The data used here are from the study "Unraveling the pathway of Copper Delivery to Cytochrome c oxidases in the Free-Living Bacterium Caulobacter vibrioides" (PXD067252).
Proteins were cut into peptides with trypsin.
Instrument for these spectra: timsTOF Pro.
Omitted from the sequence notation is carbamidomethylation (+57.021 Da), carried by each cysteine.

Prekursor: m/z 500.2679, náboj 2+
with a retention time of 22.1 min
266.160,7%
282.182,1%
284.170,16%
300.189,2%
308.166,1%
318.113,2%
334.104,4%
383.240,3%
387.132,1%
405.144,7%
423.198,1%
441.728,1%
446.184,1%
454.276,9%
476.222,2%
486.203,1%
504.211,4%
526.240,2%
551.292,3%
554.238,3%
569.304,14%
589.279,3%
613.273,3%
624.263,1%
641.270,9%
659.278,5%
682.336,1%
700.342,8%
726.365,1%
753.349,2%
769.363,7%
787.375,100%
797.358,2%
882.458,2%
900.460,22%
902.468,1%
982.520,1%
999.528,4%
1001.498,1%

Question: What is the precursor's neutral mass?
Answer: It comes to 998.521 Da, via (m/z − 1.00728) × 2.

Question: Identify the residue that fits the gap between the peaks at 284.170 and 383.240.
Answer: The distance between the peaks is 99.070, which fits the residue mass of valine (V), 99.068.

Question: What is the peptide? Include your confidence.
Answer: VLSMDAVHK, 99%

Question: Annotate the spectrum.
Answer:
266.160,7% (y2-H2O)
282.182,1% (b3-H2O)
284.170,16% (y2)
300.189,2% (b3)
308.166,1% (n/a)
318.113,2% (int. MDA)
334.104,4% (int. SMD)
383.240,3% (y3)
387.132,1% (n/a)
405.144,7% (int. SMDA)
423.198,1% (int. DAVH)
441.728,1% (y8-H2O(2+))
446.184,1% (n/a)
454.276,9% (y4)
476.222,2% (n/a)
486.203,1% (n/a)
504.211,4% (n/a)
526.240,2% (n/a)
551.292,3% (y5-H2O)
554.238,3% (n/a)
569.304,14% (y5)
589.279,3% (n/a)
613.273,3% (n/a)
624.263,1% (n/a)
641.270,9% (n/a)
659.278,5% (n/a)
682.336,1% (y6-H2O)
700.342,8% (y6)
726.365,1% (n/a)
753.349,2% (n/a)
769.363,7% (y7-H2O)
787.375,100% (y7)
797.358,2% (n/a)
882.458,2% (n/a)
900.460,22% (y8)
902.468,1% (n/a)
982.520,1% (n/a)
999.528,4% (precursor)
1001.498,1% (n/a)

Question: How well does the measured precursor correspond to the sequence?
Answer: Error -0.7 ppm vs. calculated m/z 500.2682.

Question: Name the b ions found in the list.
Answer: b3.

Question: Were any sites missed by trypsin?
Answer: There are none.

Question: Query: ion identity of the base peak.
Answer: m/z 787.375 is identified as y7, representing the last 7 residues (SMDAVHK), charge 1+.